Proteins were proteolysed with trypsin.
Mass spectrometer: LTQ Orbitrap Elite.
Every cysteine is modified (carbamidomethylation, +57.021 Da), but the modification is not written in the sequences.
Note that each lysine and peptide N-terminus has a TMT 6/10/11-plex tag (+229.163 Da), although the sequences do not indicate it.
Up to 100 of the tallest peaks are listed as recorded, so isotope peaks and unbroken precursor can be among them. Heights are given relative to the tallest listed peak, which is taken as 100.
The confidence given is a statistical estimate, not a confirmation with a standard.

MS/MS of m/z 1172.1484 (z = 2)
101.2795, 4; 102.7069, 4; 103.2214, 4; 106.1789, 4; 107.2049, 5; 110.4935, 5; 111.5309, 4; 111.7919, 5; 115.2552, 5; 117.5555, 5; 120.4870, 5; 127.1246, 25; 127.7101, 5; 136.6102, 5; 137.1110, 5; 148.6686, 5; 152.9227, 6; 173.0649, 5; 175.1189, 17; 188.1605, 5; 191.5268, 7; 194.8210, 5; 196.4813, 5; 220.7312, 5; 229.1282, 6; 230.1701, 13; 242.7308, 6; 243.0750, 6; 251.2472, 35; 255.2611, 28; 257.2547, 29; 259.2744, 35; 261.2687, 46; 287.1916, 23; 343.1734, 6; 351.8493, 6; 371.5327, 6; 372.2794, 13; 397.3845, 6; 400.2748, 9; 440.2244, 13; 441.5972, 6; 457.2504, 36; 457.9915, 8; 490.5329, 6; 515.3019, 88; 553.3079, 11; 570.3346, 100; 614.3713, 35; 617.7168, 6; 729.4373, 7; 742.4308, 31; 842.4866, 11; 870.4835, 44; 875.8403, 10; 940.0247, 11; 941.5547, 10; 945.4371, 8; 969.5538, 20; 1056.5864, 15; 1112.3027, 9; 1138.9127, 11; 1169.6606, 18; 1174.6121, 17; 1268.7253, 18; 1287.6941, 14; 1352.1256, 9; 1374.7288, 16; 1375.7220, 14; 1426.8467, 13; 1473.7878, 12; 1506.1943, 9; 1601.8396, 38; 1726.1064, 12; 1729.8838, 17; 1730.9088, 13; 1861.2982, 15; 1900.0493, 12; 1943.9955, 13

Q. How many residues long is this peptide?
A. Residues: 19.

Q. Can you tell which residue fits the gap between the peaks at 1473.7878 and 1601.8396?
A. Peak-to-peak difference 128.0518; matches glutamine (Q), residue mass 128.0586.

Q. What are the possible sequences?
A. GIDVQQVSLVINYDLPANR, near certain

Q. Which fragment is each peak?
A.
  570.3346 y5
  515.3019 b3
  870.4835 b6
  1601.8396 y14
  457.2504 y4
  614.3713 b4
  742.4308 b5
  127.1246 tag reporter
  287.1916 b1
  969.5538 b7
  1268.7253 b10
  1169.6606 b9
  175.1189 y1
  1174.6121 y10
  1729.8838 y15
  1374.7288 y12
  1056.5864 b8
  1287.6941 y11
  1375.7220 y12 M+1
  372.2794 a2
  230.1701 tag ion
  1943.9955 y17
  440.2244 y4-NH3
  1473.7878 y13
  553.3079 y5-NH3
  842.4866 a6
  941.5547 a7
  400.2748 b2
  945.4371 y8-NH3
  343.1734 y3-NH3

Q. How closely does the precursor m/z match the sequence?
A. The m/z should be 1172.1471 in theory, so the error is +1.1 ppm.